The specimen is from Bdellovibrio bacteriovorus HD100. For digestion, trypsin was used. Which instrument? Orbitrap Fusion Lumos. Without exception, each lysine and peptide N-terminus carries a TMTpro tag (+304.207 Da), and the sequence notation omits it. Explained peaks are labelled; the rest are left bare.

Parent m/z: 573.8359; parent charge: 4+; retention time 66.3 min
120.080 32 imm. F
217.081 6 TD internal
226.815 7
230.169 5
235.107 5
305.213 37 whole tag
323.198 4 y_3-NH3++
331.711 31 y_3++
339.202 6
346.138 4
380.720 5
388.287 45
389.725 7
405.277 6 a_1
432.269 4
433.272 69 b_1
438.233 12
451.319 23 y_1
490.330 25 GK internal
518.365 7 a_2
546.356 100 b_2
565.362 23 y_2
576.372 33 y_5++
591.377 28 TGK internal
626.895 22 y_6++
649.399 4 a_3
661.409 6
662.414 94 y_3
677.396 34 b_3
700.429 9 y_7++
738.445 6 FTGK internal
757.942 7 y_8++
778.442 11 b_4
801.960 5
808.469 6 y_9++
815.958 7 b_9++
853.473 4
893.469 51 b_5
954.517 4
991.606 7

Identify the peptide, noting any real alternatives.
#1 QLMTDFTGKPNK (99%)

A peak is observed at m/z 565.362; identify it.
At m/z 565.362: y_2, corresponding to the last 2 residues (NK), charge 1+.

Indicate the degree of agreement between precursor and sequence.
The error is +0.7 ppm relative to the theoretical m/z of 573.8355.

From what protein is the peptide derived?
S1/P1 Nuclease (Bd0441, Q6MQM4), residues 97 to 108.